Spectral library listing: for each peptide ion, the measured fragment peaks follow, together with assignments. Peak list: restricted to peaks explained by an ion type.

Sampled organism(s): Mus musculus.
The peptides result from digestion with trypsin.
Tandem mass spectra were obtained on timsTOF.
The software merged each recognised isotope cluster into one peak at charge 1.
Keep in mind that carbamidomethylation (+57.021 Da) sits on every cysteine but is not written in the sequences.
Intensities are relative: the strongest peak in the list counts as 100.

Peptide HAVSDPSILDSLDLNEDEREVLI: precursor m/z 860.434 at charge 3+
201.124 32 int(SI)
209.104 45 b2
228.134 17 int(LN)
229.118 28 int(LD)
245.187 78 y2
308.171 18 b3
510.231 100 b5
676.307 48 b7-H2O
694.314 40 b7
789.392 69 b15++
807.402 93 b8
920.488 41 b9
1035.509 18 b10
1104.536 40 b11-H2O
1116.562 33 y9
1122.542 42 b11
1344.664 33 y11
1350.657 23 b13
2236.038 91 b20
2335.122 53 b21
Conf.: 99%